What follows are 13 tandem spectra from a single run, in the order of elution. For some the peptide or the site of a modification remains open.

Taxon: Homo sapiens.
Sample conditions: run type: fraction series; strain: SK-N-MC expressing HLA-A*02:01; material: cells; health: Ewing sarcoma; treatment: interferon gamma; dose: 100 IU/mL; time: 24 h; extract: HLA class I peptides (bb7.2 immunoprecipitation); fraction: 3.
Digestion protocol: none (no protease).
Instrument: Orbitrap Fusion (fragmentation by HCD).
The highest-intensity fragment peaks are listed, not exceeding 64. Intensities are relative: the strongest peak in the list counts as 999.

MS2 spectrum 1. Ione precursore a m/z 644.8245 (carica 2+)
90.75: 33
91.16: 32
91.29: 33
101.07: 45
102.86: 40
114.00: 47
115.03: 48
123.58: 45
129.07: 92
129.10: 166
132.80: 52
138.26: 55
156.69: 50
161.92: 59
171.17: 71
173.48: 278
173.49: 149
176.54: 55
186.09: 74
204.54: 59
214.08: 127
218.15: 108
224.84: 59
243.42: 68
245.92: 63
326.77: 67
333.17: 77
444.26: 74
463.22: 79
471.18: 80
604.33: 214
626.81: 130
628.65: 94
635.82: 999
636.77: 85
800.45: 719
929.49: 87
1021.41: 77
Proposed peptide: not identified
Precursor neutral mass: 1287.634 Da

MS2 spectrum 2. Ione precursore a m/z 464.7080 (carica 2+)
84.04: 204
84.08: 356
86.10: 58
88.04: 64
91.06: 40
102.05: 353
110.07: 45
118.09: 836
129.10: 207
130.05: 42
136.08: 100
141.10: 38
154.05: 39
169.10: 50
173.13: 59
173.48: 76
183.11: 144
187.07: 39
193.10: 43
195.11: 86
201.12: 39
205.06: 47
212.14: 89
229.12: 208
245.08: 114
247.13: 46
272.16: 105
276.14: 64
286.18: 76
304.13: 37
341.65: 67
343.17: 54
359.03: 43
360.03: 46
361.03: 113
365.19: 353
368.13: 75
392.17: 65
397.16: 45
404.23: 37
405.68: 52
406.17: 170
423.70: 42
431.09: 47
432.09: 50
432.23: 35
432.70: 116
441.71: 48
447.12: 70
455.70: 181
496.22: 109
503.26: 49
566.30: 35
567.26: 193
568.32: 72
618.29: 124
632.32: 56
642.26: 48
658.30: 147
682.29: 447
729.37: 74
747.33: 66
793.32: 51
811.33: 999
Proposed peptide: KM[Oxidation]GYADEV
Assignment confidence: 0.90
Modifications: oxidation on M2
Formula: C39H61N9O15S
Calculated monoisotopic mass: 927.4008 Da
Explained intensity: 65%
Cleavages seen: 5 of 7
Precursor neutral mass: 927.401 Da
Fragment ions:
84.04: 204 [E-H2O immonium]
84.08: 356 [K-NH3 immonium]
86.10: 58 [none]
88.04: 64 [D immonium]
91.06: 40 [none]
102.05: 353 [E immonium]
110.07: 45 [none]
118.09: 836 [y1]
129.10: 207 [none]
130.05: 42 [none]
136.08: 100 [Y immonium]
141.10: 38 [none]
154.05: 39 [none]
169.10: 50 [none]
173.13: 59 [none]
173.48: 76 [none]
183.11: 144 [none]
187.07: 39 [int(AD)]
193.10: 43 [none]
195.11: 86 [none]
201.12: 39 [none]
205.06: 47 [int(M[Oxidation]G)]
212.14: 89 [b2-CH4SO]
229.12: 208 [y2-H2O]
245.08: 114 [int(DE)]
247.13: 46 [y2]
272.16: 105 [none]
276.14: 64 [b2]
286.18: 76 [none]
304.13: 37 [none]
341.65: 67 [b6++]
343.17: 54 [none]
359.03: 43 [none]
360.03: 46 [none]
361.03: 113 [none]
365.19: 353 [none]
368.13: 75 [int(M[Oxidation]GY)]
392.17: 65 [none]
397.16: 45 [b7-H2O++]
404.23: 37 [none]
405.68: 52 [none]
406.17: 170 [b7++]
423.70: 42 [none]
431.09: 47 [none]
432.09: 50 [none]
432.23: 35 [b4-CH4SO]
432.70: 116 [none]
441.71: 48 [none]
447.12: 70 [none]
455.70: 181 [parent-H2O++]
496.22: 109 [b4]
503.26: 49 [b5-CH4SO]
566.30: 35 [none]
567.26: 193 [b5]
568.32: 72 [none]
618.29: 124 [b6-CH4SO]
632.32: 56 [none]
642.26: 48 [none]
658.30: 147 [none]
682.29: 447 [b6]
729.37: 74 [none]
747.33: 66 [b7-CH4SO]
793.32: 51 [b7-H2O]
811.33: 999 [b7]

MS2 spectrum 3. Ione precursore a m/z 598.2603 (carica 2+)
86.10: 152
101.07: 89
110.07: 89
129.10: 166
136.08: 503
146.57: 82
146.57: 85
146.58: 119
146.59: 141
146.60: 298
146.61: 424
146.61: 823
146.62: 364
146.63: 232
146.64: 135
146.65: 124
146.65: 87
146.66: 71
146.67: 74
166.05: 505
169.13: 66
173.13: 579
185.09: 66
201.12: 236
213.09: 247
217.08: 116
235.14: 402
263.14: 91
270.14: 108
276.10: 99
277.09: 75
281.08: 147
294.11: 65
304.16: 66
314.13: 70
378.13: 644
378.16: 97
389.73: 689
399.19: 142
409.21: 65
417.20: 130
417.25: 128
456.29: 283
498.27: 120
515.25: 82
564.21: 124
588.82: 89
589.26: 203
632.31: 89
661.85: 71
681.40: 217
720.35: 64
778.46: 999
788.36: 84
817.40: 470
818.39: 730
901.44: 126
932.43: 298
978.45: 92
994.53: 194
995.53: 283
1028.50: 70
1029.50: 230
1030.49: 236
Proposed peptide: not identified
Precursor neutral mass: 1194.506 Da

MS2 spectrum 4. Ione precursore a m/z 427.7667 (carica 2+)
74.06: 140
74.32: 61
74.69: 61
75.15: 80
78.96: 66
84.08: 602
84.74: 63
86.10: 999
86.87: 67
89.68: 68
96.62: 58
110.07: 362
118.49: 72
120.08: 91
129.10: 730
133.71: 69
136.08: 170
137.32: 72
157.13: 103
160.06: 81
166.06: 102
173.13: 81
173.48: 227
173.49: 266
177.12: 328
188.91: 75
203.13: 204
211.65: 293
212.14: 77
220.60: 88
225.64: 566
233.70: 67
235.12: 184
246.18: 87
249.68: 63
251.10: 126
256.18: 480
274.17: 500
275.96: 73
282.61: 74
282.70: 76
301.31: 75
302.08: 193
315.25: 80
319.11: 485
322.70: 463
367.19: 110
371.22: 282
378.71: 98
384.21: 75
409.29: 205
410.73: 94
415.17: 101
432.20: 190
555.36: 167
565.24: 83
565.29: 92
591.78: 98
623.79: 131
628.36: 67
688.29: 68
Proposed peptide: unidentified
Precursor neutral mass: 853.519 Da

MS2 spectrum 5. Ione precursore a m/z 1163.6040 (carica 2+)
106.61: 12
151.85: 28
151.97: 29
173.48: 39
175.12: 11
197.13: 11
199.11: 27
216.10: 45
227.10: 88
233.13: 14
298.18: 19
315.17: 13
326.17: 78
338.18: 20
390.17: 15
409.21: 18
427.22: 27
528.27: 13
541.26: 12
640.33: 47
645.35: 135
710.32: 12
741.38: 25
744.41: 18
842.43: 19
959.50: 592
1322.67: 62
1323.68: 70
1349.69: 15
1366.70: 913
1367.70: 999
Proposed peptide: not identified
Precursor neutral mass: 2325.193 Da

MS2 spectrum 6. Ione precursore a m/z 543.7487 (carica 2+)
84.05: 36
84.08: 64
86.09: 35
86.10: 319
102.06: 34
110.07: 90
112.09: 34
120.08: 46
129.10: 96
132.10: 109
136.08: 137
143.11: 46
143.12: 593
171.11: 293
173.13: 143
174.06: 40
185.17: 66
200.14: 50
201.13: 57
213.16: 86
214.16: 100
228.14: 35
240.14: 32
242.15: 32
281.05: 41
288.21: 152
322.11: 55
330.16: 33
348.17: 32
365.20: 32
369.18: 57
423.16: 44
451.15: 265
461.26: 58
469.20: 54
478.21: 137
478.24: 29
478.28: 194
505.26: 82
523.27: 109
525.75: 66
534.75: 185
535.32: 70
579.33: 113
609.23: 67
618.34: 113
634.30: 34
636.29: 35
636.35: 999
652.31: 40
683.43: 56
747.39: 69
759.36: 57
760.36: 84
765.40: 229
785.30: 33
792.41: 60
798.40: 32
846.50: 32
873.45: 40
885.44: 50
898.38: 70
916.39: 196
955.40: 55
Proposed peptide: no reliable match
Precursor neutral mass: 1085.483 Da

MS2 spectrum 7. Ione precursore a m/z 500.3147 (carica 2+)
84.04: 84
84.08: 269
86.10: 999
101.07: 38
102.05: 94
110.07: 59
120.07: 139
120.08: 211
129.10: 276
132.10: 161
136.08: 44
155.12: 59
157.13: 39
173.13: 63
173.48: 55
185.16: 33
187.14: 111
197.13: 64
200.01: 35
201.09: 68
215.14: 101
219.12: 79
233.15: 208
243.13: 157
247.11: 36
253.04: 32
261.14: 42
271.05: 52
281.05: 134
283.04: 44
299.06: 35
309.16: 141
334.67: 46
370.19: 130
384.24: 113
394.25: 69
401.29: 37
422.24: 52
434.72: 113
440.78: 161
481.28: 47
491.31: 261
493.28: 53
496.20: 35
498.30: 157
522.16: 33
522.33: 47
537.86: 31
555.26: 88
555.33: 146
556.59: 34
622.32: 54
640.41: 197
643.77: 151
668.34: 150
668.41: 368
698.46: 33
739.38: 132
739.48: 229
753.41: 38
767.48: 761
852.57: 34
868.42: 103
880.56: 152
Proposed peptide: RLIDGIVLT
Assignment confidence: 0.90
Modifications: none
Formula: C45H82N12O13
Calculated monoisotopic mass: 998.6124 Da
Explained intensity: 52%
Cleavages seen: 5 of 8
Precursor neutral mass: 998.615 Da
Fragment ions:
84.04: 84 [none]
84.08: 269 [none]
86.10: 999 [L/I immonium]
101.07: 38 [none]
102.05: 94 [y1-H2O]
110.07: 59 [none]
120.07: 139 [y1]
120.08: 211 [none]
129.10: 276 [none]
132.10: 161 [none]
136.08: 44 [none]
155.12: 59 [none]
157.13: 39 [none]
173.13: 63 [none]
173.48: 55 [none]
185.16: 33 [none]
187.14: 111 [none]
197.13: 64 [none]
200.01: 35 [none]
201.09: 68 [none]
215.14: 101 [y2-H2O]
219.12: 79 [none]
233.15: 208 [y2]
243.13: 157 [none]
247.11: 36 [none]
253.04: 32 [none]
261.14: 42 [none]
271.05: 52 [none]
281.05: 134 [none]
283.04: 44 [none]
299.06: 35 [none]
309.16: 141 [none]
334.67: 46 [none]
370.19: 130 [none]
384.24: 113 [b7++]
394.25: 69 [none]
401.29: 37 [none]
422.24: 52 [none]
434.72: 113 [none]
440.78: 161 [b8++]
481.28: 47 [b4-NH3]
491.31: 261 [parent-H2O++]
493.28: 53 [none]
496.20: 35 [none]
498.30: 157 [b4]
522.16: 33 [none]
522.33: 47 [none]
537.86: 31 [none]
555.26: 88 [none]
555.33: 146 [b5]
556.59: 34 [none]
622.32: 54 [none]
640.41: 197 [a6]
643.77: 151 [none]
668.34: 150 [none]
668.41: 368 [b6]
698.46: 33 [none]
739.38: 132 [none]
739.48: 229 [a7]
753.41: 38 [none]
767.48: 761 [b7]
852.57: 34 [a8]
868.42: 103 [none]
880.56: 152 [b8]

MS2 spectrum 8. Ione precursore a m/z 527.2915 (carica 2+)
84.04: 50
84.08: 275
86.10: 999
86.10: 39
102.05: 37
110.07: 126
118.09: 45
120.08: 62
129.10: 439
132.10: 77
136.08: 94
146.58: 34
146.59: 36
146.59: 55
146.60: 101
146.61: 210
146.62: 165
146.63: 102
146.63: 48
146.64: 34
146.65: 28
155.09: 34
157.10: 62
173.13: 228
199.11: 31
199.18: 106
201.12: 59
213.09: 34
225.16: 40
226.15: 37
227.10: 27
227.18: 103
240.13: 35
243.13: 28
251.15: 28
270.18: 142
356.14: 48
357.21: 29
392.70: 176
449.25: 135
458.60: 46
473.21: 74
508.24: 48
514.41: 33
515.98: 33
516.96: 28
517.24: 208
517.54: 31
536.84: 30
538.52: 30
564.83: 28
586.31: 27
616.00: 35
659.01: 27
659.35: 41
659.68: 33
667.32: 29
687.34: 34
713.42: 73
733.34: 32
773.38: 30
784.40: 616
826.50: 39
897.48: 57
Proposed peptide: none found
Precursor neutral mass: 1052.568 Da

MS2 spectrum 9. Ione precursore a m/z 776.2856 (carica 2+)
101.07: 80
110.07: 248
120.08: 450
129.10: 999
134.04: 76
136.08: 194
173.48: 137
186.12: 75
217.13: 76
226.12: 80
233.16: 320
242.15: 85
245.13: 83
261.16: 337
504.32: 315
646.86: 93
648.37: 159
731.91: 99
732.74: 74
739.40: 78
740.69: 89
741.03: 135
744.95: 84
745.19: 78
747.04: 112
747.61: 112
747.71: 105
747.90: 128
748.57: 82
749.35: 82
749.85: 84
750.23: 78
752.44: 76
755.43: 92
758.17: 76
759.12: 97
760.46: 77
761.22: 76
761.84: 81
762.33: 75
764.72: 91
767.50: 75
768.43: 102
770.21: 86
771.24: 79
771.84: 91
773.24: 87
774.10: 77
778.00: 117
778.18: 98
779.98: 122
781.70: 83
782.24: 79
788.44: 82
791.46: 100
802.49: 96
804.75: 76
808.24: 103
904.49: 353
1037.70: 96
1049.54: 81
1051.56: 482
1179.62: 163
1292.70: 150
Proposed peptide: no reliable match
Precursor neutral mass: 1550.557 Da

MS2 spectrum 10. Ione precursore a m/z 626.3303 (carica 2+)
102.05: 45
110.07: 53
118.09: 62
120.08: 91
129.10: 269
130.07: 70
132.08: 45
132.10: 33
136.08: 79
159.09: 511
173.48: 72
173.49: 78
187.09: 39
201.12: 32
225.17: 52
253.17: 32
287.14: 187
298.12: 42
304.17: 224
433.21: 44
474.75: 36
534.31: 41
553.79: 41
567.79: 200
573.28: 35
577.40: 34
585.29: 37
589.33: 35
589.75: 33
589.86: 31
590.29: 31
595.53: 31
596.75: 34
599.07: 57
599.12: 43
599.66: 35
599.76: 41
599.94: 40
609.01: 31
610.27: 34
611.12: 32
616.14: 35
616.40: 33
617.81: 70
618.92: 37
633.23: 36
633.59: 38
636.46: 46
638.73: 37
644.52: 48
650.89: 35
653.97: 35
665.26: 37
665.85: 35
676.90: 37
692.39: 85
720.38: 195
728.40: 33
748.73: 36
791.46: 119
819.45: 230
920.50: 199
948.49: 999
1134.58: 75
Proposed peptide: RLYTWVEWV
Assignment confidence: 0.95
Modifications: none
Formula: C62H86N14O14
Calculated monoisotopic mass: 1250.6448 Da
Explained intensity: 58%
Cleavages seen: 5 of 8
Precursor neutral mass: 1250.646 Da
Fragment ions:
102.05: 45 [E immonium]
110.07: 53 [none]
118.09: 62 [y1]
120.08: 91 [none]
129.10: 269 [none]
130.07: 70 [none]
132.08: 45 [none]
132.10: 33 [none]
136.08: 79 [Y immonium]
159.09: 511 [W immonium]
173.48: 72 [none]
173.49: 78 [none]
187.09: 39 [none]
201.12: 32 [none]
225.17: 52 [none]
253.17: 32 [b2-NH3]
287.14: 187 [none]
298.12: 42 [none]
304.17: 224 [y2]
433.21: 44 [y3]
474.75: 36 [b7++]
534.31: 41 [b4]
553.79: 41 [none]
567.79: 200 [b8++]
573.28: 35 [none]
577.40: 34 [none]
585.29: 37 [none]
589.33: 35 [none]
589.75: 33 [none]
589.86: 31 [none]
590.29: 31 [none]
595.53: 31 [none]
596.75: 34 [none]
599.07: 57 [none]
599.12: 43 [none]
599.66: 35 [none]
599.76: 41 [none]
599.94: 40 [none]
609.01: 31 [none]
610.27: 34 [none]
611.12: 32 [none]
616.14: 35 [none]
616.40: 33 [none]
617.81: 70 [none]
618.92: 37 [none]
633.23: 36 [none]
633.59: 38 [none]
636.46: 46 [none]
638.73: 37 [none]
644.52: 48 [none]
650.89: 35 [none]
653.97: 35 [none]
665.26: 37 [none]
665.85: 35 [none]
676.90: 37 [none]
692.39: 85 [a5]
720.38: 195 [b5]
728.40: 33 [none]
748.73: 36 [none]
791.46: 119 [a6]
819.45: 230 [b6]
920.50: 199 [a7]
948.49: 999 [b7]
1134.58: 75 [b8]

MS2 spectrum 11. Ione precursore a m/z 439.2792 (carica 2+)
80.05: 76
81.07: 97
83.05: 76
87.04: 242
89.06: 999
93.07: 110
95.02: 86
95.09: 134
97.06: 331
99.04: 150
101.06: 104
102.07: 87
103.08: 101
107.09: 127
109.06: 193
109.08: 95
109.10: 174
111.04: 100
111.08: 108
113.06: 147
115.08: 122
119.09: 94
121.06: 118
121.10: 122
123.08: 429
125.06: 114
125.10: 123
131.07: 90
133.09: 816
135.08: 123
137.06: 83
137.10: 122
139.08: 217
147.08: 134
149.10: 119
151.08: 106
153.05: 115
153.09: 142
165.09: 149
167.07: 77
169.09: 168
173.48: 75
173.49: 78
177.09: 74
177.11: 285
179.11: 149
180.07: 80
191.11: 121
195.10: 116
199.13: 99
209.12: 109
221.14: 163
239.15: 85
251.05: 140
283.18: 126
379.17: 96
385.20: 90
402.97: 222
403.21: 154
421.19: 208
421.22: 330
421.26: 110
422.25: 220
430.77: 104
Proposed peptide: unidentified
Precursor neutral mass: 876.544 Da

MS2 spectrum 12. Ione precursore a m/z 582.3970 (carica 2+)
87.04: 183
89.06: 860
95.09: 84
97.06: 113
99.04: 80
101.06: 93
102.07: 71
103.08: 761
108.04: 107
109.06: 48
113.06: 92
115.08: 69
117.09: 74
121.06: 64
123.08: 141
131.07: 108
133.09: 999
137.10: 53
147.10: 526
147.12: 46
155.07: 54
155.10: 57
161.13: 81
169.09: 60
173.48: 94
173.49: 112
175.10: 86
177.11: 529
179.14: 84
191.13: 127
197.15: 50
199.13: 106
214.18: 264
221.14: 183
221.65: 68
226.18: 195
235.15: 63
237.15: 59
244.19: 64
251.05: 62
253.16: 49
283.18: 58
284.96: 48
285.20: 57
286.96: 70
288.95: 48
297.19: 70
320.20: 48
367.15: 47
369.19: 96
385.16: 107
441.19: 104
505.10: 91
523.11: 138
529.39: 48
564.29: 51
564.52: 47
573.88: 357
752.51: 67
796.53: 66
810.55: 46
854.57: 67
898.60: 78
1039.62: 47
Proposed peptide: unknown
Precursor neutral mass: 1162.779 Da

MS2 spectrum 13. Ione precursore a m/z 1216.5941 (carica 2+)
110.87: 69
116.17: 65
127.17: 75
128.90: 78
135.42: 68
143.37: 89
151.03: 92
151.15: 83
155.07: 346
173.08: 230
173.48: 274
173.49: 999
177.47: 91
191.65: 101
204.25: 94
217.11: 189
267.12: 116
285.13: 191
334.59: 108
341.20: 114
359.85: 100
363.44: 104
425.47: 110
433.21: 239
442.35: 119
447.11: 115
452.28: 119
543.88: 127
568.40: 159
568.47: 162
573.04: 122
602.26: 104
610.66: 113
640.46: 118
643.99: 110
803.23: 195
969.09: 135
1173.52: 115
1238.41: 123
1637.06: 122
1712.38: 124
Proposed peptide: unassigned
Precursor neutral mass: 2431.174 Da